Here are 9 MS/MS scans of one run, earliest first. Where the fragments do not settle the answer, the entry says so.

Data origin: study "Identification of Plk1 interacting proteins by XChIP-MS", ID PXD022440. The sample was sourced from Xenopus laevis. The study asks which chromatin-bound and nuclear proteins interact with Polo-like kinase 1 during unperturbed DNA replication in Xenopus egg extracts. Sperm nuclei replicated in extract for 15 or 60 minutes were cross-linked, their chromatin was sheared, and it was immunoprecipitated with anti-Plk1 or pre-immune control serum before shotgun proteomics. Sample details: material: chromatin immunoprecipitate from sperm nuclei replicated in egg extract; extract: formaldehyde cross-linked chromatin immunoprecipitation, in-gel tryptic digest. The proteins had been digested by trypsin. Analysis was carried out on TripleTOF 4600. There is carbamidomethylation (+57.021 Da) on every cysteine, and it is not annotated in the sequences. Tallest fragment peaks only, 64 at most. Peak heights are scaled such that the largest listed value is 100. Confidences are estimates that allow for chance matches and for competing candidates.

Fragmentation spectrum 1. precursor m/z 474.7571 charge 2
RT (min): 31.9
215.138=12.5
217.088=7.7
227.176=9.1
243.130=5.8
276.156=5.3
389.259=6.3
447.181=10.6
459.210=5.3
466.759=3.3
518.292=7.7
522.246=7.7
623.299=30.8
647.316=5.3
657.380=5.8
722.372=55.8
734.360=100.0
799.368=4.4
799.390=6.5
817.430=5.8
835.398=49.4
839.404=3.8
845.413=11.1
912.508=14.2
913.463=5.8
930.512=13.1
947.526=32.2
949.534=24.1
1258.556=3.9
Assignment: unassigned

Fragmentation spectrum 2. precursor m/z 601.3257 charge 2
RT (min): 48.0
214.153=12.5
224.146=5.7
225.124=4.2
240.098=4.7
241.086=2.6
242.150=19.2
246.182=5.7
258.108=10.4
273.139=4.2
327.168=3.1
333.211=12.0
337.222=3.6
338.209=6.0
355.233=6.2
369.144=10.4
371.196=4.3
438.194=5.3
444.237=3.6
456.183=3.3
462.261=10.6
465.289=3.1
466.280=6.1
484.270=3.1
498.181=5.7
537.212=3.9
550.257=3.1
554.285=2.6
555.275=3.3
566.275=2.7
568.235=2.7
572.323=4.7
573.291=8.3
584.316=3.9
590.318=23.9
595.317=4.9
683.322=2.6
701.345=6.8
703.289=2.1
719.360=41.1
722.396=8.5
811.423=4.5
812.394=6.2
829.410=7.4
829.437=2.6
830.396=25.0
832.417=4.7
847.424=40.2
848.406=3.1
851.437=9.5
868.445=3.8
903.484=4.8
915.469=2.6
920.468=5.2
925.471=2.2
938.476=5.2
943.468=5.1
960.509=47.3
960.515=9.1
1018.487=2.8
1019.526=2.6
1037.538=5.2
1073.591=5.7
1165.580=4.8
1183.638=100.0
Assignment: unidentified

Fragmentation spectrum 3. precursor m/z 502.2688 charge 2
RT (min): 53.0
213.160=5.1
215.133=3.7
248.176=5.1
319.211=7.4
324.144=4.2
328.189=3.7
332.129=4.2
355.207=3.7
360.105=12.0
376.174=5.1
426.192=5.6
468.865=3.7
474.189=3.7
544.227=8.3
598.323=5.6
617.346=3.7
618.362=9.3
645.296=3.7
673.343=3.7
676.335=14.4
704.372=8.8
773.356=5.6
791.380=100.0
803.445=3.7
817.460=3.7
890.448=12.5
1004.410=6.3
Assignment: LVDDELATK 55% / other 45%
Peak identities: 791.380 y7 | 890.448 y8 | 213.160 b2 | 328.189 b3 | 773.356 y7-H2O | 360.105 int. DDE

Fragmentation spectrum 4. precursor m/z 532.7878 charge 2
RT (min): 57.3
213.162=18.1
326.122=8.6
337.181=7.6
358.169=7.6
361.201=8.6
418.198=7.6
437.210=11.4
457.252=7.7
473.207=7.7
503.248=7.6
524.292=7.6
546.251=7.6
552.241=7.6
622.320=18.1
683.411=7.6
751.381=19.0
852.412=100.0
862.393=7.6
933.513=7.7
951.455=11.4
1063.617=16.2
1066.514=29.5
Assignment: not identified

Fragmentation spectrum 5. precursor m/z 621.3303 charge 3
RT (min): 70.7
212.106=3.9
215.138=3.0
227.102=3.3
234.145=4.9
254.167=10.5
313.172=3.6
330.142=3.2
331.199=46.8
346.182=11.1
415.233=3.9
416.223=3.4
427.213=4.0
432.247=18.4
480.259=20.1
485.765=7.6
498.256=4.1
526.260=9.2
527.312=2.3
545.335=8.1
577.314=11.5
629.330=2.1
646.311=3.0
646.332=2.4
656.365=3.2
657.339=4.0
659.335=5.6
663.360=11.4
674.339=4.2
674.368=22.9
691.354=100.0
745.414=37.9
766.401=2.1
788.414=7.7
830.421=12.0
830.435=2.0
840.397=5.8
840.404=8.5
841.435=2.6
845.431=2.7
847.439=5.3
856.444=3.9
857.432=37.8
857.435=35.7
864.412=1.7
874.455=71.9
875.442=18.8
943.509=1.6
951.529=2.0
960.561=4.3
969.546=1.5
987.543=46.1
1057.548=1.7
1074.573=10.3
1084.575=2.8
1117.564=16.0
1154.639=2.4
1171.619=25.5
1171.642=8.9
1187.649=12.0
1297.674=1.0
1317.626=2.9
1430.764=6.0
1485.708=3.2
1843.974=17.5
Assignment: none found

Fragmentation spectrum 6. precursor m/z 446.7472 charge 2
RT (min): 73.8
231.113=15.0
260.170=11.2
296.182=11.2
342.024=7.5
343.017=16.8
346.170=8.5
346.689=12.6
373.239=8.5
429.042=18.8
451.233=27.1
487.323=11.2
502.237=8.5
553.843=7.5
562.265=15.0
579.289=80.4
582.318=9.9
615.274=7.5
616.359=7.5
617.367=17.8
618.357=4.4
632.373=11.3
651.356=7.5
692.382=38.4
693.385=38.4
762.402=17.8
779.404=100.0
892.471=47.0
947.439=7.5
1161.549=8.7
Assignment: ISIQFER 90%
Monoisotopic mass: 891.4814 Da
Peak identities: 451.233 y3 | 579.289 y4 | 692.382 y5 | 346.689 y5^2 | 779.404 y6 | 562.265 y4-NH3

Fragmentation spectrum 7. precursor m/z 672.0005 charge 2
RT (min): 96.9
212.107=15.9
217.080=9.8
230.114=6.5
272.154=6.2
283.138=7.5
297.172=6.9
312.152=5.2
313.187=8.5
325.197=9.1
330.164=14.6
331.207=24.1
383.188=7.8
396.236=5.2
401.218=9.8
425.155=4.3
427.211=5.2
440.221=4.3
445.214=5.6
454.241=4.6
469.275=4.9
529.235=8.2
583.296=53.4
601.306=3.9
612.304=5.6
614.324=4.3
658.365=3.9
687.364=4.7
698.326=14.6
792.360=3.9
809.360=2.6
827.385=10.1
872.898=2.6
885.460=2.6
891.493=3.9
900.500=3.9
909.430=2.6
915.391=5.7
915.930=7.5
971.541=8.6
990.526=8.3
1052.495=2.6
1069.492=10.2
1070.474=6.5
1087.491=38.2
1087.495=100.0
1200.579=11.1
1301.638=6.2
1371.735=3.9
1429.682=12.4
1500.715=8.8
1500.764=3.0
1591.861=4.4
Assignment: unidentified

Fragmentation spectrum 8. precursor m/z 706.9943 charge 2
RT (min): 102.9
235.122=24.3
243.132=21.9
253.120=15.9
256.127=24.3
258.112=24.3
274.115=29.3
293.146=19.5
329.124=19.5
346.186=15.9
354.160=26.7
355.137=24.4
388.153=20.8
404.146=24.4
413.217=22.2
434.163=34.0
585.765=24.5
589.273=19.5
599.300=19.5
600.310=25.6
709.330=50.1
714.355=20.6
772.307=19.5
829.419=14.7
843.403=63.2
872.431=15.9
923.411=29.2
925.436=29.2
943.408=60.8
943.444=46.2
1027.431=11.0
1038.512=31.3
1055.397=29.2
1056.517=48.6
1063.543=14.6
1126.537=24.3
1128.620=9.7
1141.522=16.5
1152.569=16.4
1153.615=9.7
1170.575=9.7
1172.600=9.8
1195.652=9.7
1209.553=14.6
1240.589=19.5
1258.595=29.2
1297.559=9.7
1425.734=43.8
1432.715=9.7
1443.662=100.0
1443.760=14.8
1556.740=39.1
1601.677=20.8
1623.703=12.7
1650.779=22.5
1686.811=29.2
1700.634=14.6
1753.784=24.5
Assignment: no confident match

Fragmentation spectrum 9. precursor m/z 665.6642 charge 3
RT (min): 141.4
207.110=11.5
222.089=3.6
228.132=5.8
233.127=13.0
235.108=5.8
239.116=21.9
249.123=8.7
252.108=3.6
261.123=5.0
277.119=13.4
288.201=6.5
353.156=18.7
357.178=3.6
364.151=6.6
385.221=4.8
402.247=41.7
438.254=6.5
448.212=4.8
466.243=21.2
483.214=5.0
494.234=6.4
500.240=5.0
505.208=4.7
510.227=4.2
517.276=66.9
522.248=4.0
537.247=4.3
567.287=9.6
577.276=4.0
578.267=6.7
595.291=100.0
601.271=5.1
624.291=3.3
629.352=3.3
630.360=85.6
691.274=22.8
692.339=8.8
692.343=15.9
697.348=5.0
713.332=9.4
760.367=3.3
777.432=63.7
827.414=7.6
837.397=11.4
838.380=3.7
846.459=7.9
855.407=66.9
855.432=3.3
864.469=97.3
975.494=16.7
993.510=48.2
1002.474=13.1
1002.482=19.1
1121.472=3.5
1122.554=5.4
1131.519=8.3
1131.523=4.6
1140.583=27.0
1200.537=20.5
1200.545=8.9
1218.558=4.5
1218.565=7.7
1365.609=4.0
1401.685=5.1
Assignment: unknown